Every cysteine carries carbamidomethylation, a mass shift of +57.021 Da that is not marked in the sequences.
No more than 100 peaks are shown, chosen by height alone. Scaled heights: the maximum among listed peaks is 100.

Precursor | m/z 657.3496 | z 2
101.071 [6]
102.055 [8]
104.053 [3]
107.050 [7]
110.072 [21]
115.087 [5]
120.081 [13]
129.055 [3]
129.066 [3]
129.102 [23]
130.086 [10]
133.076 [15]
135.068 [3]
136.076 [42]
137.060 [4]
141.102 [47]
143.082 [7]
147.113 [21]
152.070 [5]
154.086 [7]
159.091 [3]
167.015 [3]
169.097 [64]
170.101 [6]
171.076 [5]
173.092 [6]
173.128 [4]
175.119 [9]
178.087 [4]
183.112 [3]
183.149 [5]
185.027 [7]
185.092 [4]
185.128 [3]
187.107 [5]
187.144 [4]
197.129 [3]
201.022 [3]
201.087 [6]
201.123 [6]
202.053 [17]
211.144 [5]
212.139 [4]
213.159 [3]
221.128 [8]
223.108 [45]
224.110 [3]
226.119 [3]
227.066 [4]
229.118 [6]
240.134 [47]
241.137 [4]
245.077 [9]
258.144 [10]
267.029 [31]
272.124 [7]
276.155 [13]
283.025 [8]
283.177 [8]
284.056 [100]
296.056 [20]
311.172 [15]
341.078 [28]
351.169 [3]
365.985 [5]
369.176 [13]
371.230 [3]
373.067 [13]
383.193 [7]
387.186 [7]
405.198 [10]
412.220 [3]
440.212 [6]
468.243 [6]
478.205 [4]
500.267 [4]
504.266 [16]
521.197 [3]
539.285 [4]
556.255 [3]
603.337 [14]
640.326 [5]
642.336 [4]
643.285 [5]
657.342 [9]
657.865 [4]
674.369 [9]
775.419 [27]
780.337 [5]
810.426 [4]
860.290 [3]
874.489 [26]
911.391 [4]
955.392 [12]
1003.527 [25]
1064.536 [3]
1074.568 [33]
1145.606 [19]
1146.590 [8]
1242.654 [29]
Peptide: APAAEVTAVVEEK (prob. 0.99)
PTMs: none | Monoisotopic mass: 1312.6874 Da | Precursor mass error: -2.1 ppm | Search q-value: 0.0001 | From protein: Uncharacterized protein si:dkey-56m19.5 (si:dkey-56m19.5, A0ACD6B7M3) | Protein positions: 126-138
Peak identities: 102.06 (imm(E)), 115.09 (int AA-CO), 129.10 (y1-H2O), 130.09 (y1-NH3), 141.10 (a2), 143.08 (int AA), 147.11 (y1), 169.10 (b2), 170.10 (b2 isotope), 173.09 (int TA), 173.13 (int VT-CO), 183.11 (int VT-H2O), 201.09 (int AE), 201.12 (int VT), 212.14 (a3), 229.12 (int EV), 240.13 (b3), 241.14 (b3 isotope), 258.14 (y2-H2O), 272.12 (int AAE), 276.16 (y2), 283.18 (a4), 311.17 (b4), 369.18 (int PAAE), 371.23 (int VTAV), 387.19 (y3-H2O), 405.20 (y3), 412.22 (a5), 440.21 (b5), 468.24 (int PAAEV), 504.27 (y4), 539.29 (b6), 603.34 (y5), 640.33 (b7), 674.37 (y6), 775.42 (y7), 810.43 (b9), 874.49 (y8), 1003.53 (y9), 1074.57 (y10), 1145.61 (y11), 1242.65 (y12)

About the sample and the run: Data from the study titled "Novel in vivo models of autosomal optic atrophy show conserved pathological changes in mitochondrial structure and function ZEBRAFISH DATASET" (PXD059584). Species sampled: Danio rerio. Protease: trypsin. Mass spectrometer used: Q Exactive. The software merged each recognised isotope cluster into one peak at charge 1.